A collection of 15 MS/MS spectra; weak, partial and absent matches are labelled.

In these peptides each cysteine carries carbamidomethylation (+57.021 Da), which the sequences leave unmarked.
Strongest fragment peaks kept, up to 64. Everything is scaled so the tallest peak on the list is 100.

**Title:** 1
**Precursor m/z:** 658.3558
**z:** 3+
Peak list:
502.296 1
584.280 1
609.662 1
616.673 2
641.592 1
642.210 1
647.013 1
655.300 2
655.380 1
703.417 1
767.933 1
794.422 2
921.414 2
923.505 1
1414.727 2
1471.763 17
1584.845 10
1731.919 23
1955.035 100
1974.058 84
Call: no reliable match

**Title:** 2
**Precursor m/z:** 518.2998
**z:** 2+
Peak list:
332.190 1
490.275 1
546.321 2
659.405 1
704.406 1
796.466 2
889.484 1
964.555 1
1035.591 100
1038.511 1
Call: KM[Oxidation]TLK[hydroxyisobutyryl]ANK (prob. 0.40)
Labelled peaks: 332.190 y3, 490.275 b4, 546.321 y4, 659.405 y5, 704.406 b5, 889.484 b7, 1035.591 prec

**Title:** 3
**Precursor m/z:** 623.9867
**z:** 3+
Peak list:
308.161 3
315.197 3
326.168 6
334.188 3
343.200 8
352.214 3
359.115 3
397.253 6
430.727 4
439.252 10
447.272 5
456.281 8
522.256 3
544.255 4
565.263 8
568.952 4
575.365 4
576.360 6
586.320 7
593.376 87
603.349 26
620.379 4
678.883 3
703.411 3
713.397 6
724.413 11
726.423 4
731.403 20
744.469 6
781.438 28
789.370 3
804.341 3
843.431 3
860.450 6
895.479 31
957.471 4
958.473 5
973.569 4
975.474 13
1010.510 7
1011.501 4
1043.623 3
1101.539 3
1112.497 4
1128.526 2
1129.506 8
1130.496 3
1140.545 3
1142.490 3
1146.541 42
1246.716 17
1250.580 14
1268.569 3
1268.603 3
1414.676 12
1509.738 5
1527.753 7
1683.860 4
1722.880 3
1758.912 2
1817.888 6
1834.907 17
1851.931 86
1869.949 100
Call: no reliable match

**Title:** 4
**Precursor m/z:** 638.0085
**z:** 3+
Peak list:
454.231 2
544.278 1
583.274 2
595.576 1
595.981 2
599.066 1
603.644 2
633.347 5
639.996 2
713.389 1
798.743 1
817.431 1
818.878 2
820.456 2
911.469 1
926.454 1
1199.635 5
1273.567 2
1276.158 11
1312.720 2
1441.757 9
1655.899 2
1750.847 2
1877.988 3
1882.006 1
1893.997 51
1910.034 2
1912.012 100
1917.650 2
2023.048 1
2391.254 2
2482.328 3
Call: QQK[hydroxyisobutyryl]EIIEHGIELFNK (prob. 0.40)
Labelled peaks: 454.231 b3-NH3, 583.274 b4-NH3, 713.389 b5, 817.431 b13-H2O++, 820.456 y7, 1199.635 y10, 1312.720 y11, 1441.757 y12, 1655.899 y13, 1912.012 prec

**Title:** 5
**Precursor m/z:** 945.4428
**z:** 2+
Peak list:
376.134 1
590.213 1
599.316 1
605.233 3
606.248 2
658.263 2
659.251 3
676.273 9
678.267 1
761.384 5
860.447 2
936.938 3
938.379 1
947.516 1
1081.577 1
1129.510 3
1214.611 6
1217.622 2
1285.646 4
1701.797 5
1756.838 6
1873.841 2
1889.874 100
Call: TSCQQAPEQVYK[hydroxyisobutyryl]HID (prob. 0.35)
Labelled peaks: 605.233 b5, 658.263 b6-H2O, 659.251 b6-NH3, 676.273 b6, 761.384 y5, 860.447 y6, 936.938 prec-NH3++, 1214.611 y9, 1285.646 y10, 1701.797 y13, 1756.838 b14, 1889.874 prec

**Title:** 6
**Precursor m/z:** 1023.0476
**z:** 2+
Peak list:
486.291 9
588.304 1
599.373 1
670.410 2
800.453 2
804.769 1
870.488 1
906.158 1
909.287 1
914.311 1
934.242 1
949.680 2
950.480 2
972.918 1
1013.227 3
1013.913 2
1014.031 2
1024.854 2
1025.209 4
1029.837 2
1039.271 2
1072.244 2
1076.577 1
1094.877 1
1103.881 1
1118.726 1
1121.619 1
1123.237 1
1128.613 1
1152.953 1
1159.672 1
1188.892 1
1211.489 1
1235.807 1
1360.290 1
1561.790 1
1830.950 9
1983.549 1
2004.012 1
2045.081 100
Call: ITPFEEK[hydroxyisobutyryl]MIAEAIPELK (prob. 0.40)
Labelled peaks: 486.291 y4, 588.304 b5, 599.373 y5, 670.410 y6, 870.488 y8, 1014.031 prec-H2O++, 1830.950 y15, 2045.081 prec

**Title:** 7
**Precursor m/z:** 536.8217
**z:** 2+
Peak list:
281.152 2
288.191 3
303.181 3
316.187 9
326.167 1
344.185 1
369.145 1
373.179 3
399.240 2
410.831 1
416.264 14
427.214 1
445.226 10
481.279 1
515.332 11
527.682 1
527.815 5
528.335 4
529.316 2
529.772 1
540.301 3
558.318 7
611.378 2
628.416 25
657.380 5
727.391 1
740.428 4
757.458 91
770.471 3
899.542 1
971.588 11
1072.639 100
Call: TK[hydroxyisobutyryl]ELVLQR (prob. 0.90)
Theoretical neutral mass: 1071.6288 Da; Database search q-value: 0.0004; Protein: Staphylococcal nuclease domain-containing protein 1 (Snd1, Q78PY7); Position in protein: 585-592; Protein's organism: Mus musculus
Labelled peaks: 288.191 a2, 303.181 y2, 316.187 b2, 344.185 internal K[hydroxyisobutyryl]E, 399.240 y3-NH3, 416.264 y3, 427.214 b3-H2O, 445.226 b3, 515.332 y4, 527.815 prec-H2O++, 540.301 b4-H2O, 558.318 b4, 611.378 y5-NH3, 628.416 y5, 657.380 b5, 740.428 y6-NH3, 757.458 y6, 770.471 b6, 971.588 y7, 1072.639 prec

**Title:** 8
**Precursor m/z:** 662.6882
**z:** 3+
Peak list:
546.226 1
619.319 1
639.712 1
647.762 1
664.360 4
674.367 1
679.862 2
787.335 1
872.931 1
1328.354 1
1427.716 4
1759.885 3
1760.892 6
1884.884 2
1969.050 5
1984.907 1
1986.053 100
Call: ILSQWKPEDSKDPTK[hydroxyisobutyryl]K (prob. 0.30) or ILSQWKPEDSKDPTKK[hydroxyisobutyryl] (prob. 0.10)
The doubt is over which residue is modified.
Labelled peaks, assuming the first: 674.367 y5, 679.862 y11++, 1427.716 b12, 1759.885 y14, 1760.892 y14 13C, 1986.053 prec

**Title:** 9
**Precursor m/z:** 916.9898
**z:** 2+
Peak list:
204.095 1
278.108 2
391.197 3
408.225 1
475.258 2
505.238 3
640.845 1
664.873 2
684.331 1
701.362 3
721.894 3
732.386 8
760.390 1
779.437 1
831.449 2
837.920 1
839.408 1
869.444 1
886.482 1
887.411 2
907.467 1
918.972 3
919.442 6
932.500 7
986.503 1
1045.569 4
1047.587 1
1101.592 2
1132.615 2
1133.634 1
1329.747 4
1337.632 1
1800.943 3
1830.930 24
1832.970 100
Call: YNINPVSLTVGK[Lactyl]QEAK (prob. 0.85)
Theoretical neutral mass: 1831.9680 Da; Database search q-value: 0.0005; Protein: Alpha-aminoadipic semialdehyde synthase, mitochondrial (Aass, Q99K67); Position in protein: 524-539; Protein's organism: Mus musculus
Labelled peaks: 391.197 b3, 505.238 b4, 664.873 y12++, 684.331 b6-NH3, 701.362 b6, 721.894 y13++, 732.386 y6, 831.449 y7, 932.500 y8, 1101.592 b10, 1132.615 y10, 1832.970 prec

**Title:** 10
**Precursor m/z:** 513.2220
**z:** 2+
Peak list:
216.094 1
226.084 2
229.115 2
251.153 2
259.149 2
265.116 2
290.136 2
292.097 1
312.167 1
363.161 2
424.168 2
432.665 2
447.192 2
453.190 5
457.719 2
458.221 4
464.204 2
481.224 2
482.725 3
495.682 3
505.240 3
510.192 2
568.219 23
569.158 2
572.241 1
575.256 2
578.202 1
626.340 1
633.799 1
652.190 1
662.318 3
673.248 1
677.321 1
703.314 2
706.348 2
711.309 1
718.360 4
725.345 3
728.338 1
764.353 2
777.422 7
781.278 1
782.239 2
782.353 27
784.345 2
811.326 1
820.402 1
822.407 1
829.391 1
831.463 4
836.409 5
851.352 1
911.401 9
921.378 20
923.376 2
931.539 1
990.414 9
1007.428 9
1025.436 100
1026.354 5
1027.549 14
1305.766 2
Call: NEK[hydroxyisobutyryl]DMM[Oxidation]R (prob. 0.45) or NEK[hydroxyisobutyryl]DM[Oxidation]MR (prob. 0.45)
The doubt is over which residue is modified.
Protein: NADH dehydrogenase [ubiquinone] 1 beta subcomplex subunit 9 (Ndufb9, Q9CQJ8); Position in protein: 53-59; Protein's organism: Mus musculus
Labelled peaks, assuming the first: 216.094 a2, 226.084 b2-H2O, 447.192 y6-H2O++, 453.190 y3, 458.221 b3, 481.224 prec-CH4SO++, 568.219 y4, 764.353 y5-H2O, 782.353 y5, 911.401 y6, 1025.436 prec

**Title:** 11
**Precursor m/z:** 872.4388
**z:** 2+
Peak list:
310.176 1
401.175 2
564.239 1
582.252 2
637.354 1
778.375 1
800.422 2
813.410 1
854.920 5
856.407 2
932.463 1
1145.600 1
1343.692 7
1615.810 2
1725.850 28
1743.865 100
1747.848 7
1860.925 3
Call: QTGNPTK[hydroxyisobutyryl]MYEVVYK (prob. 0.40)
Labelled peaks: 310.176 y2, 401.175 b4, 582.252 b6-NH3, 637.354 y5, 800.422 y6, 813.410 b7, 1145.600 y8, 1343.692 y10, 1615.810 y13, 1743.865 prec

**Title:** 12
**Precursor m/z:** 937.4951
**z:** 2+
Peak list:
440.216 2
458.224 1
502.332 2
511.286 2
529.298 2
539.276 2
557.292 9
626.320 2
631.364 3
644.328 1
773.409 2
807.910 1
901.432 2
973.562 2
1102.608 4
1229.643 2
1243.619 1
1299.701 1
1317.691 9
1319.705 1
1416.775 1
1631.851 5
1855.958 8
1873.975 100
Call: ELSQVSQEQK[hydroxyisobutyryl]ELLEK (prob. 0.90)
Theoretical neutral mass: 1872.9680 Da; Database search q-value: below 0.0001; Protein: Cingulin-like protein 1 (Cgnl1, Q6AW69); Position in protein: 903-917; Protein's organism: Mus musculus
Labelled peaks: 440.216 b4-H2O, 458.224 b4, 502.332 y4, 529.298 a5, 539.276 b5-H2O, 557.292 b5, 626.320 b6-H2O, 631.364 y5, 644.328 b6, 807.910 y13-NH3++, 901.432 b8, 973.562 y7, 1102.608 y8, 1243.619 b10, 1299.701 y10-H2O, 1317.691 y10, 1416.775 y11, 1631.851 y13, 1873.975 prec

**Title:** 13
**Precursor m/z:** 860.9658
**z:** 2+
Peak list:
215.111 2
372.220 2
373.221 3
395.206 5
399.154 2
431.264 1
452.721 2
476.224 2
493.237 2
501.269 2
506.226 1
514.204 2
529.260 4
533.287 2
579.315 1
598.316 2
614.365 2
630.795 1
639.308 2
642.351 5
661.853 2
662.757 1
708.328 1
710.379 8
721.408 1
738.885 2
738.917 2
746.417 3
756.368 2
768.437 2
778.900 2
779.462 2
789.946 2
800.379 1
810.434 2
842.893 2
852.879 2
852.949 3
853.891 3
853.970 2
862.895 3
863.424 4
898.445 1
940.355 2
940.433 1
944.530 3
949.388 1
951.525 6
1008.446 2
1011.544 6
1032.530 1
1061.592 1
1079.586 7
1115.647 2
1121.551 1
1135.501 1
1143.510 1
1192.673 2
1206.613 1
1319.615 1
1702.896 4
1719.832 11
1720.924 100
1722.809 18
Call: TQGLELQQIK[hydroxyisobutyryl]TYGR (prob. 0.85)
Theoretical neutral mass: 1719.9155 Da; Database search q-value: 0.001; Protein: PX domain-containing protein kinase-like protein (Pxk, Q8BX57); Position in protein: 257-270; Protein's organism: Mus musculus
Labelled peaks: 215.111 y2-NH3, 395.206 y3, 501.269 a5, 529.260 b5, 642.351 b6, 710.379 y5, 746.417 y12++, 810.434 y13++, 951.525 y7, 1011.544 b9, 1061.592 y8-H2O, 1079.586 y8, 1192.673 y9, 1720.924 prec

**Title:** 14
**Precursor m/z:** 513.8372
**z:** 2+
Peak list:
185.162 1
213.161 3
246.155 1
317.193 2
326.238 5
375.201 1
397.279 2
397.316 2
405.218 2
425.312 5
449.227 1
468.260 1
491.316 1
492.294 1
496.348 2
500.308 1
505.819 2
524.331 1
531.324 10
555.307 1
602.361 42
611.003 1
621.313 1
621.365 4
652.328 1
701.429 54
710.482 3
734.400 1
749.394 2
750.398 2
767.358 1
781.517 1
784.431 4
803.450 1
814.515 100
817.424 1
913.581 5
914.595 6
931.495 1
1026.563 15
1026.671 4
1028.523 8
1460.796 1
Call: LVIVAK[hydroxyisobutyryl]AAR (prob. 0.90)
Theoretical neutral mass: 1025.6597 Da; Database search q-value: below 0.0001; Protein: Myeloid-derived growth factor (Mydgf, Q9CPT4); Position in protein: 155-163; Protein's organism: Mus musculus
Labelled peaks: 185.162 a2, 213.161 b2, 246.155 y2, 317.193 y3, 397.316 a4, 425.312 b4, 496.348 b5, 531.324 y4, 602.361 y5, 701.429 y6, 710.482 b6, 781.517 b7, 814.515 y7, 913.581 y8, 1026.671 prec

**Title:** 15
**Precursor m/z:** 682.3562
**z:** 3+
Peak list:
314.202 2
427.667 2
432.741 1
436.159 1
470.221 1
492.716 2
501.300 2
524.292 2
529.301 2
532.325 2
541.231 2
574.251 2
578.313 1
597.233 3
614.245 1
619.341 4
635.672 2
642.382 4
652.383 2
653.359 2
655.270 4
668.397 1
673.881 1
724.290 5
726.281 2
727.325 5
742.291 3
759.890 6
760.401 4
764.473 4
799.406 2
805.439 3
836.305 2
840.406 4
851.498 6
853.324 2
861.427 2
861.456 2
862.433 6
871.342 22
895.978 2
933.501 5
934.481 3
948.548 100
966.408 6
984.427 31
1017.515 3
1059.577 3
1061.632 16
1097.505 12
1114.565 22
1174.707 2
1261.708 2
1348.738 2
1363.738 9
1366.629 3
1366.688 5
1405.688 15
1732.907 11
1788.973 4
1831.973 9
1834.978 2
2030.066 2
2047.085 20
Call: QEPGENSEILPSLK[hydroxyisobutyryl]YVR (prob. 0.90)
Theoretical neutral mass: 2044.0477 Da; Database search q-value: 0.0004; Protein: Glutathione peroxidase 3 (Gpx3, P46412); Position in protein: 107-123; Protein's organism: Mus musculus
Labelled peaks: 541.231 b5, 578.313 internal SLK[hydroxyisobutyryl]Y, 652.383 y10++, 655.270 b6, 724.290 b7-H2O, 742.291 b7, 764.473 y5, 851.498 y6, 853.324 b8-H2O, 871.342 b8, 948.548 y7, 966.408 b9-H2O, 984.427 b9, 1061.632 y8, 1097.505 b10, 1174.707 y9

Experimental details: Sample origin: Mus musculus. Proteins were digested with trypsin. Measured on timsTOF Pro. These are deconvoluted peaks, so an ion of higher charge, the precursor included, can appear at its 1+ m/z.